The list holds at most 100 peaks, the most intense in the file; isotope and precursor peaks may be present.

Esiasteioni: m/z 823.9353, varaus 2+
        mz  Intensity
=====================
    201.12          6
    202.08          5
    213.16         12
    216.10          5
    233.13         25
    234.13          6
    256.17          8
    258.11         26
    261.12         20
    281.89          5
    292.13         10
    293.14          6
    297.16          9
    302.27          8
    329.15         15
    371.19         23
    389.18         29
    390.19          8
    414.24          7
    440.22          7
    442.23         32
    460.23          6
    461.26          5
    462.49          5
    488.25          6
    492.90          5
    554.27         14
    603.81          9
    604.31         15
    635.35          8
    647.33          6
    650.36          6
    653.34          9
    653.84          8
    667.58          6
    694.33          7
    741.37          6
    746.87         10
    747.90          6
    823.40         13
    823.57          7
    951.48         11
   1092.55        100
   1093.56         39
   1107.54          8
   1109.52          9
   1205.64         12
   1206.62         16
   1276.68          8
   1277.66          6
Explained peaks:
y4 635.35
y8 1092.55
y9 1205.64
y10 1276.68
b3 258.11
b4 371.19
b5 442.23
a5 414.24
internal-AAL 256.17
y8 isotope 1093.56
Call: DAALALPSLC(cam)PK(lac)YR
ID confidence: tentative
Runners-up: none

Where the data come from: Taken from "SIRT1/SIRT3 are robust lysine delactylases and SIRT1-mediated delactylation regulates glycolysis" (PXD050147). The specimen is from Homo sapiens. Proteolysis: trypsin. Acquisition details: instrument Q Exactive HF, fragmentation HCD.